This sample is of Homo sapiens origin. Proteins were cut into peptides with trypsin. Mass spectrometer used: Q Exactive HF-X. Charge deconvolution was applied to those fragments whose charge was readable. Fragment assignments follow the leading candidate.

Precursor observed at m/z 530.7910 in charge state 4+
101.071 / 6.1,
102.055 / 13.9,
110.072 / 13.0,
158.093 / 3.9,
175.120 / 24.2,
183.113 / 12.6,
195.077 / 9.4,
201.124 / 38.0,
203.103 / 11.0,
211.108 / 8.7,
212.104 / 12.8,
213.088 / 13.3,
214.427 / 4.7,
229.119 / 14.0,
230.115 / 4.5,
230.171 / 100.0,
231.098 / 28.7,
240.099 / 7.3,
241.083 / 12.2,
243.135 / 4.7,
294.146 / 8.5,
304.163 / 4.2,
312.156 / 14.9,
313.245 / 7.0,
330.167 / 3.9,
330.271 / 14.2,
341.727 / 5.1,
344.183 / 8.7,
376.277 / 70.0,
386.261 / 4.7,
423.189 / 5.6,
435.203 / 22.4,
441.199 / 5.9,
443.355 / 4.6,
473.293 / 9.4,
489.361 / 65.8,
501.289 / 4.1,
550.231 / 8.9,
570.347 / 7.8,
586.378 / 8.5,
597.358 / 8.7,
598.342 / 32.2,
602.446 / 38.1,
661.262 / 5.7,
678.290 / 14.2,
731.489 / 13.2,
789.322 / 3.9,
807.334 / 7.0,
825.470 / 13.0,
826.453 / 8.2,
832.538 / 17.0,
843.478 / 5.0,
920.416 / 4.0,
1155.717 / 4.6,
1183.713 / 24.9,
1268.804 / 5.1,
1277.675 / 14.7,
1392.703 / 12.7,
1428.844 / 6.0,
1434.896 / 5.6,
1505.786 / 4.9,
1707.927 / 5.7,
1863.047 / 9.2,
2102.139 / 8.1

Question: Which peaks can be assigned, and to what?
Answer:
ion	m/z
y1 +R	175.120
y2 +E	304.163
y3 +M	435.203
y4 +D	550.231
y5 +Q	678.290
y6 +E	807.334
y7 +L	920.416
y8 +K[TMT6plex]	1277.675
y9 +D	1392.703
y10 +I	1505.786
y11 +K[TMT6plex]	1863.047
b5	843.478
y1-NH3	158.093
y5-NH3	661.262
y6-H2O	789.322
b2-H2O	240.099
b2-NH3	241.083
b3-H2O	597.358
b3-NH3	598.342
b5-H2O	825.470
b5-NH3	826.453
b6-NH3	1183.713
a1	101.071
a2	230.115
internal K[TMT6plex]ID	586.378
immonium E	102.055
whole tag	230.171

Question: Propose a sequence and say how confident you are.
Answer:
* QEK[TMT6plex]IDK[TMT6plex]LEQDMER, firm, 99%

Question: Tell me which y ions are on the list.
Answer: y1, y2, y3, y4, y5, y6, y7, y8, y9, y10 and y11.

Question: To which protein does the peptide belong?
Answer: Zinc finger CCCH domain-containing protein 15 (ZC3H15, Q8WU90), residues 264 to 276.